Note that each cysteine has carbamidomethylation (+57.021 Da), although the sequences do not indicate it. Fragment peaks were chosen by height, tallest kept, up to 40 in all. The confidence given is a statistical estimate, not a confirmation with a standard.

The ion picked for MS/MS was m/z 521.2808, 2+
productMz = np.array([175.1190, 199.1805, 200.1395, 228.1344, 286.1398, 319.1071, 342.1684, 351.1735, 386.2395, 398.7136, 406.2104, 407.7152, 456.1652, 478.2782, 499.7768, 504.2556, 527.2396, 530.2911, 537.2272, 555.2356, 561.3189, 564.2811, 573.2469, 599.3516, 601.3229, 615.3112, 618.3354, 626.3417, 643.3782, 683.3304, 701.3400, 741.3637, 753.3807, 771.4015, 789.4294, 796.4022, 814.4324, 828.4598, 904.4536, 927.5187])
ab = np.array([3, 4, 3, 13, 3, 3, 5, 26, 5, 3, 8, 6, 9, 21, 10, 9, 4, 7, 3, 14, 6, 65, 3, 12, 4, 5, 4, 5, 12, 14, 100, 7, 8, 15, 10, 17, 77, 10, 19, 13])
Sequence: [+43.0058]-ALIHSACVK
Conf.: 85%
Other candidates: something unlisted - 15%
Modified residues: carbamylation on the N-terminus
Theoretical neutral mass: 1040.5437 Da
Intensity explained: 50%
Backbone bonds with an ion: 4 of 8
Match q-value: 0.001
Fragment matches: [(701.3400, "y6"), (564.2811, "y5"), (351.1735, "y6++"), (478.2782, "b4"), (683.3304, "y6-H2O"), (228.1344, "b2"), (456.1652, "int(HSAC)"), (406.2104, "y3"), (407.7152, "y7++"), (342.1684, "y6-H2O++"), (618.3354, "b6-H2O"), (398.7136, "y7-H2O++"), (319.1071, "int(SAC)"), (200.1395, "a2")]

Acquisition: Biological source: Homo sapiens. The study asks whether the tumor extracellular matrix directly educates tumor-associated macrophage phenotypes in ovarian cancer omental metastasis. Patient metastatic tissues were decellularized, and their ECM composition was profiled by ECM-focused proteomics; these profiles were grouped into ECM composition groups and related to disease score and immune cell counts. Monocytes were then cultured on the decellularized tissues. Experimental condition: clinical group: ovarian cancer metastasis; extract: ECM enrichment, urea solubilization, trypsin digest. Enzymatic digestion was performed using trypsin. Instrument for these spectra: Q Exactive.